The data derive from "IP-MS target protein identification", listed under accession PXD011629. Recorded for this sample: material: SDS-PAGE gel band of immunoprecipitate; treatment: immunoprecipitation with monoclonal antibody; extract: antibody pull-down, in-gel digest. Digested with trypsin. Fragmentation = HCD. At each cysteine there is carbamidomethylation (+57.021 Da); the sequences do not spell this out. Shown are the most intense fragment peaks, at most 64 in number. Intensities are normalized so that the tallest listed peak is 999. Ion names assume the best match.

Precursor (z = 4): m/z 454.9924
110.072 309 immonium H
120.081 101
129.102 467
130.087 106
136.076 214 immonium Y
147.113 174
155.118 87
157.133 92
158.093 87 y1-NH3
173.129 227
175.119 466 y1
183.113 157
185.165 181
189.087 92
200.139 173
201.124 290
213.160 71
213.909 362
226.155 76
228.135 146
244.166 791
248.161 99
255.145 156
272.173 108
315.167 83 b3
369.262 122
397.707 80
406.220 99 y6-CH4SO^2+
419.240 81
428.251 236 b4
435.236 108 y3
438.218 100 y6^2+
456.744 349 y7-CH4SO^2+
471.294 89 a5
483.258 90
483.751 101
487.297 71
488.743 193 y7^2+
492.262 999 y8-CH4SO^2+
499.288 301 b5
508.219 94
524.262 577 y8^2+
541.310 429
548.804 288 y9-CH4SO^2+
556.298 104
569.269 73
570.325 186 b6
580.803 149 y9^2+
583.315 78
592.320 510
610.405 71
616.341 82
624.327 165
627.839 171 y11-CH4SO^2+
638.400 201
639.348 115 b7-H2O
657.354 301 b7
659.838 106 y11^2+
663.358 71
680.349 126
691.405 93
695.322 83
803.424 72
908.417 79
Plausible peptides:
- KGEIAASIATHM(ox)RPYR (confidence 99%)
Formula: C78H129N25O23S
Precursor error: -0.5 ppm
Explained intensity: 45%
Backbone bonds with an ion: 10 of 15
Organism: Homo sapiens
Residues whose order the peaks leave open: K1-E3, H11-R13, P14-Y15